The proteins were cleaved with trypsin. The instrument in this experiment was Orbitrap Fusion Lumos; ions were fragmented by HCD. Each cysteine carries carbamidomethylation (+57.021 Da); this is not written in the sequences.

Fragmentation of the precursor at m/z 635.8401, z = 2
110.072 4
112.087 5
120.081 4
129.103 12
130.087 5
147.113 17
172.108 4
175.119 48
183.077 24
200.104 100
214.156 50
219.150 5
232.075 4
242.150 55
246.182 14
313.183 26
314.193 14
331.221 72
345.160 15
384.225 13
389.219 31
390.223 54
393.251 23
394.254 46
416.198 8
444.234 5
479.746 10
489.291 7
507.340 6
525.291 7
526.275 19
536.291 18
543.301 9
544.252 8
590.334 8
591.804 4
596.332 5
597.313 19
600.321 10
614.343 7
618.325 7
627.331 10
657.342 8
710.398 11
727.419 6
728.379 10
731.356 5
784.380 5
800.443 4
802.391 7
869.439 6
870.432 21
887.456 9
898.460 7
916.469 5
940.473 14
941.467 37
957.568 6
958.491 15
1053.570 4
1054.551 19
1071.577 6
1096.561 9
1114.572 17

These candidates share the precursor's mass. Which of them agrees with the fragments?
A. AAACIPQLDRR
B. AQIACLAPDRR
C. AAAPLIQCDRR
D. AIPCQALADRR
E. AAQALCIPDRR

It is B, AQIACLAPDRR. Matched b and y fragment ions: 5 for A, 18 for B, 5 for C, 5 for D and 7 for E.

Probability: 99%
Ion assignments: 200.104 b2, 331.221 y2, 242.150 internal QI, 214.156 internal QI-CO, 175.119 y1, 941.467 y8-NH3, 183.077 b2-NH3, 870.432 y7-NH3, 597.313 y5-NH3, 1054.551 y9-NH3, 526.275 y4-NH3, 536.291 y9^2, 958.491 y8, 345.160 internal IAC, 314.193 y2-NH3, 384.225 b4, 710.398 y6-NH3, 728.379 b7, 627.331 precursor-NH3^2, 600.321 y10^2, 479.746 y8^2, 1096.561 b10, 887.456 y7, 543.301 y4, 416.198 internal ACLA, 544.252 b5, 657.342 b6, 614.343 y5, 525.291 y4-H2O, 1071.577 y9, 727.419 y6, 869.439 y7-H2O, 112.087 immonium R-NH3, 596.332 y5-H2O, 444.234 y7^2, 591.804 y10-NH3^2, 232.075 internal AC, 1053.570 y9-H2O, 172.108 a2